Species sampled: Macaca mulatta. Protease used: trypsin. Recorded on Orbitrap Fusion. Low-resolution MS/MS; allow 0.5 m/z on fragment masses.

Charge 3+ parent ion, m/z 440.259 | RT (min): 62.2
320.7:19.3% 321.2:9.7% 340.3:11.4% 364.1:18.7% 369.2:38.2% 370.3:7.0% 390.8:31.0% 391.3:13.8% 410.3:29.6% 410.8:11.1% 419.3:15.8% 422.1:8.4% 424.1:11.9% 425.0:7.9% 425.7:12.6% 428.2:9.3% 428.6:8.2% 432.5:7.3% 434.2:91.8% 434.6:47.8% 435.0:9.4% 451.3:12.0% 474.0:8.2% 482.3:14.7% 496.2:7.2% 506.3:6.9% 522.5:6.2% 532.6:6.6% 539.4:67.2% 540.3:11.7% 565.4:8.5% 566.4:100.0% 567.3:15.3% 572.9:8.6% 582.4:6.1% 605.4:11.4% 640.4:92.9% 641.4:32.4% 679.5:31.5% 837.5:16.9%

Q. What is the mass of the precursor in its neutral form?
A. The calculation (m/z − 1.00728) × 3 returns 1317.755 Da.

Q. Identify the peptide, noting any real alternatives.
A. (tmtpro)-NFLTGLGHR
Confidence in the match: confident

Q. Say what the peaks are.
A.
- 320.7: y6 2+
- 369.2: y3
- 370.3: y3 13C
- 390.8: b4 2+
- 410.3: b5-H2O 2+
- 419.3: b1
- 434.2: parent-H2O 3+
- 482.3: y4
- 539.4: y5
- 540.3: y5 13C
- 566.4: b2
- 567.3: b2 13C
- 572.9: b8 2+
- 640.4: y6
- 641.4: y6 13C
- 679.5: b3
- 837.5: b5

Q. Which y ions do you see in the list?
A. y3, y4, y5 and y6.

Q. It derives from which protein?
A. Beta-defensin 1 (DEFB1, O18794), residues 23 to 31.

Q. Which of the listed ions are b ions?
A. b1, b2, b3, b4, b5 and b8.

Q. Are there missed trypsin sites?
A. None were missed.